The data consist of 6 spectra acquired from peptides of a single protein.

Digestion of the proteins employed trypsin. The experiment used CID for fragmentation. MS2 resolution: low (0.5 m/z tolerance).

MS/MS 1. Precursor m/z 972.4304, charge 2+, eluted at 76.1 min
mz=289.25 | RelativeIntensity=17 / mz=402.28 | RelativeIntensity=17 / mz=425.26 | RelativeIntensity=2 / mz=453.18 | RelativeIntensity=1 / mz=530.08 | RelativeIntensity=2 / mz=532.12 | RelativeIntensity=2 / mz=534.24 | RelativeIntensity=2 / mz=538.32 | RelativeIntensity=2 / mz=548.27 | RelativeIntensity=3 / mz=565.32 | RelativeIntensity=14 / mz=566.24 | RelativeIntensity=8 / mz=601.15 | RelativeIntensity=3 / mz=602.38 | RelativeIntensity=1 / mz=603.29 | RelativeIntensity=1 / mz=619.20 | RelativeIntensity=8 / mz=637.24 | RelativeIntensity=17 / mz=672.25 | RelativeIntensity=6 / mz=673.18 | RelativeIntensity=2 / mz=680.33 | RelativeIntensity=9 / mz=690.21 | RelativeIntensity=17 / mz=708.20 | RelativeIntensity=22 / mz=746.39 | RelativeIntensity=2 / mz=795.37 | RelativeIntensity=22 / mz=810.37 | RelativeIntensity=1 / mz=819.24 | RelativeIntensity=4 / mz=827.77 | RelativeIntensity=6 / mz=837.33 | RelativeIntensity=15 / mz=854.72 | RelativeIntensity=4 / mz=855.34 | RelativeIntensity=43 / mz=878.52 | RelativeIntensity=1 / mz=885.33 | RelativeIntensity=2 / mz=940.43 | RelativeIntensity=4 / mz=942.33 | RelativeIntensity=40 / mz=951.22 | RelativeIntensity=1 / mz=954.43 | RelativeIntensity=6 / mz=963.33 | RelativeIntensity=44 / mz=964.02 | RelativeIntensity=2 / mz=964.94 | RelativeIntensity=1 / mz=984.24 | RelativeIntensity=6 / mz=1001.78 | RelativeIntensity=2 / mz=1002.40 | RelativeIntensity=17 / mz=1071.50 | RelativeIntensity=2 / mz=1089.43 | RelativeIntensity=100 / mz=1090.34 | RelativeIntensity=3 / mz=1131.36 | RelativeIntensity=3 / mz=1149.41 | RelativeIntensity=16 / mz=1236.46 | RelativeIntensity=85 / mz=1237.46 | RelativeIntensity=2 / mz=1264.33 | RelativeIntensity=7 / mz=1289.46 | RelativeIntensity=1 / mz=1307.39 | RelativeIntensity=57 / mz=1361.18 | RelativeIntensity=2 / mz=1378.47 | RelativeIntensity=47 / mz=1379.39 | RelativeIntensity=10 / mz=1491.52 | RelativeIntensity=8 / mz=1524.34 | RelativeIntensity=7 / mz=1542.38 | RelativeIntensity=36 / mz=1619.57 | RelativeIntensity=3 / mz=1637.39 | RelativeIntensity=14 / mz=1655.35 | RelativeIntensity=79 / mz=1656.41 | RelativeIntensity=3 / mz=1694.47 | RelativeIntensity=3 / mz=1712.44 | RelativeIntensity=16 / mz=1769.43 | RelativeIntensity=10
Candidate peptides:
  SSDYLAAFFM[Oxidation]DDYIGGR: near certain
What each peak is: 289.25 (y3) | 402.28 (y4) | 565.32 (y5) | 619.20 (b6-H2O) | 637.24 (b6) | 680.33 (y6) | 690.21 (b7-H2O) | 708.20 (b7) | 795.37 (y7) | 827.77 (y14 2+) | 837.33 (b8-H2O) | 855.34 (b8) | 885.33 (y15 2+) | 942.33 (y8) | 963.33 (p-H2O 2+) | 984.24 (b9-H2O) | 1002.40 (b9) | 1089.43 (y9) | 1090.34 (y9 13C) | 1131.36 (b10-H2O) | 1149.41 (b10) | 1236.46 (y10) | 1237.46 (y10 13C) | 1264.33 (b11) | 1289.46 (y11-H2O) | 1307.39 (y11) | 1378.47 (y12) | 1491.52 (y13) | 1524.34 (b13-H2O) | 1542.38 (b13) | 1655.35 (b14) | 1656.41 (b14 13C) | 1694.47 (b15-H2O) | 1712.44 (b15) | 1769.43 (b16 or y15)

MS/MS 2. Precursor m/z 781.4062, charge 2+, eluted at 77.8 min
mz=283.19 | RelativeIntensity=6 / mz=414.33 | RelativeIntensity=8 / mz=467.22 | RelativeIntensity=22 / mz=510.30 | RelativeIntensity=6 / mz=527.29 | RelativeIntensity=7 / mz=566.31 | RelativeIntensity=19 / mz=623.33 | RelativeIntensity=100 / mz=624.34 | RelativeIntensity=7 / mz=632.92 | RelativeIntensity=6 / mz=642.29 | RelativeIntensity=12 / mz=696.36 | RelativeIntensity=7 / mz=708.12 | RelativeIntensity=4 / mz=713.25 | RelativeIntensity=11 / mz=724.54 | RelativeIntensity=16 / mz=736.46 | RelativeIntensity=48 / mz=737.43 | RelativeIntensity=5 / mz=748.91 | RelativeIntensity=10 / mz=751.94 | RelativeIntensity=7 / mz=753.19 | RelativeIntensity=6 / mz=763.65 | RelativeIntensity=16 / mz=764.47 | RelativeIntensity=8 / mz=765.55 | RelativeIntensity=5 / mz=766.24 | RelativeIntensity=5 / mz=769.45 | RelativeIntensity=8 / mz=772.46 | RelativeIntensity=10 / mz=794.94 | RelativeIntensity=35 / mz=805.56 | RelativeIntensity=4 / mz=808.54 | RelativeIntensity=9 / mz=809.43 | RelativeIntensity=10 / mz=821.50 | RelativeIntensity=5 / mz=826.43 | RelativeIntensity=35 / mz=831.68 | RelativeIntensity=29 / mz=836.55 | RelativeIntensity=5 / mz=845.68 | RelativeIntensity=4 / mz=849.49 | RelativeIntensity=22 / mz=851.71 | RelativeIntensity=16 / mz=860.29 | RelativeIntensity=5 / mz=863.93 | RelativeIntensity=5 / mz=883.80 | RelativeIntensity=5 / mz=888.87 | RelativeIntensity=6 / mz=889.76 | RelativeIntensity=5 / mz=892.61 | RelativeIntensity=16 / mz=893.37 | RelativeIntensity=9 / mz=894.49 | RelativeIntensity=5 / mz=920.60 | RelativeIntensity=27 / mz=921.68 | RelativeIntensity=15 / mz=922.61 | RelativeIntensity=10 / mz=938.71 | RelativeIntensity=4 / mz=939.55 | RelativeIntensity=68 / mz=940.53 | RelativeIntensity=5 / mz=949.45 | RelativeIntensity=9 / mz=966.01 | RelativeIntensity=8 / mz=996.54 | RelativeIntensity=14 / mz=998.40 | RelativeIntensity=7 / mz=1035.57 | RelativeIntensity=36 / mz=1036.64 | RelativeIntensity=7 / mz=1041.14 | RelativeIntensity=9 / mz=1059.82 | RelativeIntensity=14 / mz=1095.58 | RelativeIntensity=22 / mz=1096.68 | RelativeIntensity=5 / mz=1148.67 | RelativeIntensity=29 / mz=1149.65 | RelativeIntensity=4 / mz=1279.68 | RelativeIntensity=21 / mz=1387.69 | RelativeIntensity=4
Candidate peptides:
  NPAMLDALIGVYER: near certain
What each peak is: 283.19 (b3) | 414.33 (b4) | 467.22 (y3) | 510.30 (b5-NH3) | 527.29 (b5) | 566.31 (y4) | 623.33 (y5) | 642.29 (b6) | 696.36 (b7-NH3) | 713.25 (b7) | 724.54 (y13 2+) | 736.46 (y6) | 737.43 (y6 13C) | 772.46 (p-H2O 2+) | 809.43 (b8-NH3) | 826.43 (b8) | 849.49 (y7) | 920.60 (y8) | 921.68 (y8 13C) | 939.55 (b9) | 940.53 (b9 13C) | 996.54 (b10) | 1035.57 (y9) | 1036.64 (y9 13C) | 1095.58 (b11) | 1096.68 (b11 13C) | 1148.67 (y10) | 1149.65 (y10 13C) | 1279.68 (y11) | 1387.69 (b13)

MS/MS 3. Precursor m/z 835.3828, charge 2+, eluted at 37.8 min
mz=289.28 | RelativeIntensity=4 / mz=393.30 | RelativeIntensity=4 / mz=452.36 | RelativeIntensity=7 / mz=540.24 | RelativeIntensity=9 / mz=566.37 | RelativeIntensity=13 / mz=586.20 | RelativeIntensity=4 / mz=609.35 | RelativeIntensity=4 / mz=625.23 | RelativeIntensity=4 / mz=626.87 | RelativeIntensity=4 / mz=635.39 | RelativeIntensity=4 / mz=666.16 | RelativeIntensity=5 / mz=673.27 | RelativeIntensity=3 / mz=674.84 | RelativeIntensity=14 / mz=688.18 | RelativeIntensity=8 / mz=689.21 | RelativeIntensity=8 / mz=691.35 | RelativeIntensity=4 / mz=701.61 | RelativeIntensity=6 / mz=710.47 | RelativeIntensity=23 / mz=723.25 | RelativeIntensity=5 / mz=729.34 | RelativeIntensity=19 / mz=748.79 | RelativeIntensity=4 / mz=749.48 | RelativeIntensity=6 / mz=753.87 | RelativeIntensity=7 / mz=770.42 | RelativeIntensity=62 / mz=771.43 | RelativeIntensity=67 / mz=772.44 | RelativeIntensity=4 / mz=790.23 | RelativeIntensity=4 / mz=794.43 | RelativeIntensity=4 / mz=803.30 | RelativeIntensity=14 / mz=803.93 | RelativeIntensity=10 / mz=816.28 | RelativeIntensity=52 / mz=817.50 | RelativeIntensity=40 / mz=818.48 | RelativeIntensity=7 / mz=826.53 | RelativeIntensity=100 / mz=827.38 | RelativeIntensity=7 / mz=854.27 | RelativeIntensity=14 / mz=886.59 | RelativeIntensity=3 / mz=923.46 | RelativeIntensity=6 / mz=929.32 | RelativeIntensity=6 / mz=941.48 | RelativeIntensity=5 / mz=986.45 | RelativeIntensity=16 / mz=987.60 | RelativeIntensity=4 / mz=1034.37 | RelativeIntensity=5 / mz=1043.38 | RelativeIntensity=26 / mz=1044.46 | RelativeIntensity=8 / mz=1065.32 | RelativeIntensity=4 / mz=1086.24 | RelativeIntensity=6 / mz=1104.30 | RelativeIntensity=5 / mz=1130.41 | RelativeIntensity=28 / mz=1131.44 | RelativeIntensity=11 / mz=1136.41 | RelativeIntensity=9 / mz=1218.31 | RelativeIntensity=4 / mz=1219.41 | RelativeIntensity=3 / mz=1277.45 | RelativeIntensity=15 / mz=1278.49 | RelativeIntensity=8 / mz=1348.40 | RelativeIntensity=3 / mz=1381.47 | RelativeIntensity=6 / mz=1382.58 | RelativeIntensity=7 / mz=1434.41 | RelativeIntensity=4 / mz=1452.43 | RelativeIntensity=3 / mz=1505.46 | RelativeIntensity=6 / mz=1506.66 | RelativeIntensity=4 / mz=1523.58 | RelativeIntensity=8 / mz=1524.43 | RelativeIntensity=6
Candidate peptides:
  YSAAM[Oxidation]SGGLSYNYAAK: near certain
What each peak is: 289.28 (y3) | 452.36 (y4) | 540.24 (b5) | 566.37 (y5) | 609.35 (b6-H2O) | 666.16 (b7-H2O) | 674.84 (y13 2+) | 710.47 (y14 2+) | 723.25 (b8-H2O) | 729.34 (y6) | 753.87 (y15 2+) | 816.28 (y7) | 826.53 (p-H2O 2+) | 854.27 (b9) | 923.46 (b10-H2O) | 929.32 (y8) | 941.48 (b10) | 986.45 (y9) | 987.60 (y9 13C) | 1043.38 (y10) | 1044.46 (y10 13C) | 1086.24 (b11-H2O) | 1104.30 (b11) | 1130.41 (y11) | 1131.44 (y11 13C) | 1218.31 (b12) | 1219.41 (b12 13C) | 1277.45 (y12) | 1278.49 (y12 13C) | 1348.40 (y13) | 1381.47 (b13) | 1382.58 (b13 13C) | 1434.41 (b14-H2O) | 1452.43 (b14) | 1505.46 (b15-H2O) | 1523.58 (b15) | 1524.43 (b15 13C)

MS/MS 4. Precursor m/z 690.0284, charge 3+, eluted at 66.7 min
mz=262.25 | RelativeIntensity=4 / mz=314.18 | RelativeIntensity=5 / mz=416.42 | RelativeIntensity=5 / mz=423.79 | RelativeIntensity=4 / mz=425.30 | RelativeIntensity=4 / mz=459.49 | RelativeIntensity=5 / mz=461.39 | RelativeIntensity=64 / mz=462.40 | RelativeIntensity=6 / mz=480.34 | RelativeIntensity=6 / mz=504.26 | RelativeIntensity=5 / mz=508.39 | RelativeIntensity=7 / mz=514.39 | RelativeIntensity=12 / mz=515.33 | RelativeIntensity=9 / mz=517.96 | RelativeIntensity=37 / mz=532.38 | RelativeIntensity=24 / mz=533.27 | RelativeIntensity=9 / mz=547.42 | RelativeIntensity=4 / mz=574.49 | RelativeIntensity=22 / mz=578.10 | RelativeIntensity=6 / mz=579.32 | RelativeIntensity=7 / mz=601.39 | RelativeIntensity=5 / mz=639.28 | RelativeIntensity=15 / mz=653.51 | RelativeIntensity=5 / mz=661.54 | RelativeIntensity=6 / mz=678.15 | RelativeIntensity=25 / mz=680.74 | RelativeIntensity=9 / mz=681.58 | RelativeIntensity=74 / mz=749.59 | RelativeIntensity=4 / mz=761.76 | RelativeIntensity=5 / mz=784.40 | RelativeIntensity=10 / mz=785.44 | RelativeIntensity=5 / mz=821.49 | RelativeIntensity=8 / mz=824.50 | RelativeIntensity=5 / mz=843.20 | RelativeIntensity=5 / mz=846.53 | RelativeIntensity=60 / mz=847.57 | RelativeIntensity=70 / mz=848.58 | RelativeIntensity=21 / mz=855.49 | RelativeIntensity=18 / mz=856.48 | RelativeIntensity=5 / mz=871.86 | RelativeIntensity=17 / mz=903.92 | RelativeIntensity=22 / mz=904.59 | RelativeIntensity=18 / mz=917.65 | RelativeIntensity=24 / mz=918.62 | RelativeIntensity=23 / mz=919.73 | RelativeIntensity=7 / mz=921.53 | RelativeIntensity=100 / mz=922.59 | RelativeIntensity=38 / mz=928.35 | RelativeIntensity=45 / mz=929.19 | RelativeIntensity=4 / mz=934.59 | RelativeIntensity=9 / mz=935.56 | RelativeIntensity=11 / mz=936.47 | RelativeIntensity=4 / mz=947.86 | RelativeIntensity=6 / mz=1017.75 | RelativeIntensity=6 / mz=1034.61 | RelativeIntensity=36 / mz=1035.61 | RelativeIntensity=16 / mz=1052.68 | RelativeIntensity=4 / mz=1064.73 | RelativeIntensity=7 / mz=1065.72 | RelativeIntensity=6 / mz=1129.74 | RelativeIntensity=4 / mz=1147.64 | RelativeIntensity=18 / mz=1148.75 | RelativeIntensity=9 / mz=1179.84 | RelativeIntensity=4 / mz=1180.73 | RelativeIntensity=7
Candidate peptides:
  NVLGYESTAVLPYSQALSR: near certain
What each peak is: 262.25 (y2) | 461.39 (y8 2+) | 517.96 (y9 2+ or b10 2+) | 547.42 (b5) | 574.49 (y5 or b11 2+) | 653.51 (y12 2+) | 661.54 (y6) | 824.50 (y7) | 843.20 (y15 2+) | 846.53 (b8-H2O) | 847.57 (b16 2+) | 871.86 (y16 2+) | 903.92 (b17 2+) | 921.53 (y8) | 922.59 (y8 13C) | 928.35 (y17 2+) | 935.56 (b9) | 936.47 (b9 13C) | 1034.61 (y9 or b10) | 1129.74 (b11-H2O) | 1147.64 (b11) | 1148.75 (b11 13C)

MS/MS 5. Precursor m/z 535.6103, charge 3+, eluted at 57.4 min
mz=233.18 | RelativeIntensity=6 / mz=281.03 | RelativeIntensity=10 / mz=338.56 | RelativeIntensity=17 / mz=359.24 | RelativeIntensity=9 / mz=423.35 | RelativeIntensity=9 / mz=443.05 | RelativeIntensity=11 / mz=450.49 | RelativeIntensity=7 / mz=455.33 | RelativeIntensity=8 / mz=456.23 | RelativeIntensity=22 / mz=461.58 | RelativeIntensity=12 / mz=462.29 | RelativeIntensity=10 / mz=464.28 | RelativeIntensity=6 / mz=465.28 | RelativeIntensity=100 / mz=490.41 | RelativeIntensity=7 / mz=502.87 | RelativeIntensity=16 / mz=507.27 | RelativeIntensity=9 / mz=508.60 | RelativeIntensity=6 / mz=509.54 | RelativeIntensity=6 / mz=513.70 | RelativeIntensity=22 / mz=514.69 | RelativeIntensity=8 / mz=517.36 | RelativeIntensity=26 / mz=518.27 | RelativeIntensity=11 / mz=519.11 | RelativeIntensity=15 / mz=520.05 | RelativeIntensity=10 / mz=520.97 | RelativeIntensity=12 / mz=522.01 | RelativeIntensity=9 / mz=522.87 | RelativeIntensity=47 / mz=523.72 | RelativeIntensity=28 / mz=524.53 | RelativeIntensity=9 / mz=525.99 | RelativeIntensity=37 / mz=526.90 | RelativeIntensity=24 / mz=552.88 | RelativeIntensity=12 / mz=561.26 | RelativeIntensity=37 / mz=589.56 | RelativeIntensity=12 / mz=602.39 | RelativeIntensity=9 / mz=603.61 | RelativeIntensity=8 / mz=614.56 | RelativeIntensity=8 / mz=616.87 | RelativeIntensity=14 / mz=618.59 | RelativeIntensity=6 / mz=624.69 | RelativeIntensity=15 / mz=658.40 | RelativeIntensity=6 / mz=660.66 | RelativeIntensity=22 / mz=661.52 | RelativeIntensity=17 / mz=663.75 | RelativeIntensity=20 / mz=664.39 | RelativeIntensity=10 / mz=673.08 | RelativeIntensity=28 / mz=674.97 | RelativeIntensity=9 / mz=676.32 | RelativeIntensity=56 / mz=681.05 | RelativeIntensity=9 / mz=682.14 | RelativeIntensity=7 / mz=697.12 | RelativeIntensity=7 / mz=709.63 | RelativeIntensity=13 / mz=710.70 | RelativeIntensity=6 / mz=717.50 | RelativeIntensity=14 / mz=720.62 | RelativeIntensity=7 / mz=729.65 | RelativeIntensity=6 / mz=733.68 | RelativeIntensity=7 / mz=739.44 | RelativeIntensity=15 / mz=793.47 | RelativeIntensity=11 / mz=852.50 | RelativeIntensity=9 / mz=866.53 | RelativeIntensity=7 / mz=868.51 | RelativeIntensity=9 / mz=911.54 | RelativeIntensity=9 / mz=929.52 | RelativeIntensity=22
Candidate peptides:
  FISNVDPDDATAVLK: near certain
What each peak is: 233.18 (a2) | 359.24 (y3 or y7 2+) | 462.29 (b4) | 465.28 (y9 2+) | 522.87 (y10 2+) | 561.26 (b5) | 602.39 (y6) | 658.40 (b6-H2O) | 673.08 (y13 2+) | 676.32 (b6) | 717.50 (y7) | 929.52 (y9)

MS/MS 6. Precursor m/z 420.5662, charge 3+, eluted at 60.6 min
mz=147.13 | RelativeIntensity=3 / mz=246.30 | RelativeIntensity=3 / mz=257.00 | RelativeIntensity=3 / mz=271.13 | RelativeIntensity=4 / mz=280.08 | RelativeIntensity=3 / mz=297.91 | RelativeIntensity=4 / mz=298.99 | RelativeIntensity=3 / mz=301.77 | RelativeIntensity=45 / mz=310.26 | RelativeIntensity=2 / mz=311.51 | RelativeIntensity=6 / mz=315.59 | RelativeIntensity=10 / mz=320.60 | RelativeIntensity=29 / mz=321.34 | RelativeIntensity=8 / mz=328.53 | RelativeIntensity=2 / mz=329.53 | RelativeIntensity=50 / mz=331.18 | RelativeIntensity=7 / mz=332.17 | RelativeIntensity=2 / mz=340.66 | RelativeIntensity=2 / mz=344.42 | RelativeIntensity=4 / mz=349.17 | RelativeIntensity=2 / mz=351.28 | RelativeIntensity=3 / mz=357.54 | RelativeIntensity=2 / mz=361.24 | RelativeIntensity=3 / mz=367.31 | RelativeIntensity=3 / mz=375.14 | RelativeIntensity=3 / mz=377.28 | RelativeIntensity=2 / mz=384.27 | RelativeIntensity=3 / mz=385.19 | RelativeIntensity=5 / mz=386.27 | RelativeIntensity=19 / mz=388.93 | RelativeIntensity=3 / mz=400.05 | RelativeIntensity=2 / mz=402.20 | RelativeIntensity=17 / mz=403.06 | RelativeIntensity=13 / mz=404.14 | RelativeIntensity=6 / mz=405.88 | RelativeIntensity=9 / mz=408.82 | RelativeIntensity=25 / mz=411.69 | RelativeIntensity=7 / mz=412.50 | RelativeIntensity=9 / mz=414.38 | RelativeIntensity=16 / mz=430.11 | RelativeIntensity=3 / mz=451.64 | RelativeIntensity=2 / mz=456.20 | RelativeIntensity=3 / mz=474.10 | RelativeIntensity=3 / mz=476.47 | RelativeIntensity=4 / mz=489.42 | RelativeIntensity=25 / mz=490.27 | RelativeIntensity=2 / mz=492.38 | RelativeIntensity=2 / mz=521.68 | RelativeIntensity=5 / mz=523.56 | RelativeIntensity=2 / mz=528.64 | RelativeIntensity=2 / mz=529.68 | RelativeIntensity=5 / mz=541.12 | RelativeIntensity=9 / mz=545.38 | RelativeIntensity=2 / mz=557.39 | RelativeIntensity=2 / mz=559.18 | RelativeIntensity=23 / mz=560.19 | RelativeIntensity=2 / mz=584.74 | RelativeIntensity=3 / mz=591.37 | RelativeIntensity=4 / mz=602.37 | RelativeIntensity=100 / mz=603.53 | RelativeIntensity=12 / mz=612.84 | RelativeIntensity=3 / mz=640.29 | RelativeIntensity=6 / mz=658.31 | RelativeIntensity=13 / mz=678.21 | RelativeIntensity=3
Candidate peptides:
  QVDDTVLSALAK: near certain
What each peak is: 147.13 (y1) | 301.77 (y6 2+) | 320.60 (b6-H2O 2+) | 329.53 (b6 2+) | 331.18 (y3) | 384.27 (y4-H2O) | 386.27 (b7 2+) | 402.20 (y4) | 489.42 (y5) | 490.27 (y5 13C) | 541.12 (b5-H2O) | 559.18 (b5) | 560.19 (b5 13C) | 602.37 (y6) | 603.53 (y6 13C) | 658.31 (b6)

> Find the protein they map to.
Glucose-6-phosphate isomerase (pgi, A0A1M5WR47, Butyrivibrio fibrisolvens).

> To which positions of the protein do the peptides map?
YSAAMSGGLSYNYAAK (41-56), QVDDTVLSALAK (57-68), FISNVDPDDATAVLK (185-199), SSDYLAAFFMDDYIGGR (255-271), NPAMLDALIGVYER (314-327), NVLGYESTAVLPYSQALSR (328-346).

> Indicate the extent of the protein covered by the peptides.
18% (93 of 527 residues).